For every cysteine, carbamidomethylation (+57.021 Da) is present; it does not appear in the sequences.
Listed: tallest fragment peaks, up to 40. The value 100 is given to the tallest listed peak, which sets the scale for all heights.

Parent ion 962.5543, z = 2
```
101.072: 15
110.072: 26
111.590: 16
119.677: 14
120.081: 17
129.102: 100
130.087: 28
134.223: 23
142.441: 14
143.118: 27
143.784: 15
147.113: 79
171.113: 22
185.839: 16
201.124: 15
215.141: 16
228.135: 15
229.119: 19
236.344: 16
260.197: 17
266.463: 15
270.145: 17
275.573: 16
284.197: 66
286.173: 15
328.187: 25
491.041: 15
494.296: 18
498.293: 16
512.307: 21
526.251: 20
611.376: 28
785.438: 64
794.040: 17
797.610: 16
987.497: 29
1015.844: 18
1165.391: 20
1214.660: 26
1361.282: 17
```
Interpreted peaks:
m/z 129.10: y1-H2O
m/z 147.11: y1
m/z 284.20: b3
m/z 785.44: y7
m/z 987.50: y9
m/z 611.38: b6
m/z 130.09: y1-NH3
m/z 143.12: a2
m/z 1214.66: y11
m/z 328.19: LDV internal
m/z 171.11: b2
m/z 512.31: b5
m/z 526.25: PVEEA internal
m/z 229.12: LD internal
m/z 494.30: b5-H2O
m/z 260.20: y2
m/z 201.12: LD-CO internal
First choice: LGILDVVVKSDPVEEAIK 99%
Modifications: none | Formula: C87H150N20O28 | Precursor mass error: +0.6 ppm | Bond coverage: 9 of 17 | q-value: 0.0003 | Source protein: Peroxisomal bifunctional enzyme (Ehhadh, Q9DBM2) | Precursor neutral mass: 1923.094 Da

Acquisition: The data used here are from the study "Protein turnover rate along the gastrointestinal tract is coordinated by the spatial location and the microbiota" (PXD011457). The analysed material came from Mus musculus. Experimental condition: fraction: SAX fraction pH 3. The proteins underwent trypsin digestion. For these spectra the fragmentation method was HCD.